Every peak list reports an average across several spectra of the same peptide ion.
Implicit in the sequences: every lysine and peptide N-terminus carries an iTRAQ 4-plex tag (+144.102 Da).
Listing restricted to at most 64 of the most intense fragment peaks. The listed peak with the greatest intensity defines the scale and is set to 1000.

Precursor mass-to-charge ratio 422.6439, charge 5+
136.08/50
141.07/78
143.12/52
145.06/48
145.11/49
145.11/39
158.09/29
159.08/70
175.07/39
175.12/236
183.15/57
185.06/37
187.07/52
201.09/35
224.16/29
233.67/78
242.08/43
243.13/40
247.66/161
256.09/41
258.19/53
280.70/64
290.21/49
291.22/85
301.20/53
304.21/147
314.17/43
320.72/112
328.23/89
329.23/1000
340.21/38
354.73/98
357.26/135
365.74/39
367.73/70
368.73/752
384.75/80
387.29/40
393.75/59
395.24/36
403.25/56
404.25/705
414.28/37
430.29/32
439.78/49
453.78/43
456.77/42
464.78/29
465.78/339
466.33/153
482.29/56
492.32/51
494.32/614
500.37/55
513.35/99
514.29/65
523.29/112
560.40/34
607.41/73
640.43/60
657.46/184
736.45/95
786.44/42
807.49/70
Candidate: LVHIEAVGTDSGEPLKR, 0.99
Chemical formula: C87[13C]6H157N25[15N]2O28 | Share of listed intensity explained: 81% | Cleavages seen: 15 of 16
Ion assignments:
136.08/50 = ?
141.07/78 = int. GT-H2O
143.12/52 = ?
145.06/48 = int. SG
145.11/49 = tag ion
145.11/39 = ?
158.09/29 = y1-NH3+
159.08/70 = int. GT
175.07/39 = ?
175.12/236 = y1+
183.15/57 = ?
185.06/37 = ?
187.07/52 = int. GE
201.09/35 = int. EA
224.16/29 = y2++
233.67/78 = ?
242.08/43 = ?
243.13/40 = int. IE
247.66/161 = b3++
256.09/41 = ?
258.19/53 = b1+
280.70/64 = y3++
290.21/49 = ?
291.22/85 = ?
301.20/53 = ?
304.21/147 = b4++
314.17/43 = int. IEA
320.72/112 = y4-NH3++
328.23/89 = ?
329.23/1000 = y4++
340.21/38 = ?
354.73/98 = ?
357.26/135 = b2+
365.74/39 = ?
367.73/70 = ?
368.73/752 = b5++
384.75/80 = y5-H2O++
387.29/40 = ?
393.75/59 = y5++
395.24/36 = b6-H2O++
403.25/56 = ?
404.25/705 = b6++
414.28/37 = ?
430.29/32 = y2-NH3+
439.78/49 = ?
453.78/43 = b7++
456.77/42 = y7-H2O++
464.78/29 = ?
465.78/339 = y7++
466.33/153 = a3+
482.29/56 = b8++
492.32/51 = ?
494.32/614 = b3+
500.37/55 = ?
513.35/99 = ?
514.29/65 = y8-H2O++
523.29/112 = y8++
560.40/34 = y3+
607.41/73 = b4+
640.43/60 = y4-NH3+
657.46/184 = y4+
736.45/95 = b5+
786.44/42 = ?
807.49/70 = b6+

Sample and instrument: The material is from Plasmodium falciparum. Fragmentation was done with HCD.